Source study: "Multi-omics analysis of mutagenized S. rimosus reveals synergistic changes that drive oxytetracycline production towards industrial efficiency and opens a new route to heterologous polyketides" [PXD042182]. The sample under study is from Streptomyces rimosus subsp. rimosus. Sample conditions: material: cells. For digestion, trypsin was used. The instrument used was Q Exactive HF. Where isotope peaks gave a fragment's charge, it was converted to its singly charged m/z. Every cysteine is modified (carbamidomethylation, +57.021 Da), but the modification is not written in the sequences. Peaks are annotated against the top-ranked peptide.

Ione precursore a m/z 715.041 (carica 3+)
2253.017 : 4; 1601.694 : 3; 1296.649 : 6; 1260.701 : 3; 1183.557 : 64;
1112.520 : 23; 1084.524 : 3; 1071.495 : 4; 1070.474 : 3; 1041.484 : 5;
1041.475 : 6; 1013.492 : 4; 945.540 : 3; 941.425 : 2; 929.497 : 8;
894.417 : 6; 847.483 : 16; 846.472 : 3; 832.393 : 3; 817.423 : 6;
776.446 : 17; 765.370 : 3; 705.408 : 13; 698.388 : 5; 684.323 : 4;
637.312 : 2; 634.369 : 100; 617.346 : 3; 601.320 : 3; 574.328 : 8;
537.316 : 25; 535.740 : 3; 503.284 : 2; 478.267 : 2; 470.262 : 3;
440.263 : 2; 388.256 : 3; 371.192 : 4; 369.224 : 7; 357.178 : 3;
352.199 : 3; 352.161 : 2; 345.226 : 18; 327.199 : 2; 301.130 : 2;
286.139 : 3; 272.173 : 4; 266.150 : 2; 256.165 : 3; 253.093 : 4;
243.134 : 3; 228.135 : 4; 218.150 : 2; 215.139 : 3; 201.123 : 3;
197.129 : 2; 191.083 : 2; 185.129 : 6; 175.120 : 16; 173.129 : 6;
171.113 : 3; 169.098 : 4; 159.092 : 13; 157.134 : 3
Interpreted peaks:
  175.120 y1 +R
  272.173 y2 +P
  369.224 y3 +P
  440.263 y4 +A
  537.316 y5 +P
  634.369 y6 +P
  705.408 y7 +A
  776.446 y8 +A
  847.483 y9 +A
  243.134 b2 +LE
  637.312 b5 +WAH
  765.370 b6 +Q
  894.417 b7 +E
  1041.475 b8 +F
  1112.520 b9 +A
  1183.557 b10 +A
  1296.649 b11 +I
  352.199 y3-NH3
  617.346 y6-NH3
  215.139 a2
  1013.492 a8
  1084.524 a9
  157.134 int AI-CO
  169.098 int AP
  185.129 int AI
  256.165 int AAI
  266.150 int APP
  159.092 Imm-W
Candidate sequences: {"LEWAHQEFAAIAAAPPAPPR": "almost certain"}
Formula: C100H147N27O26
Theoretical neutral mass: 2142.1011 Da
Source protein: Ribonuclease D (rnd, A0ABY3YY43)
Residues: 209-228
Order not fixed by the main ion series: L1-E2, W3-H5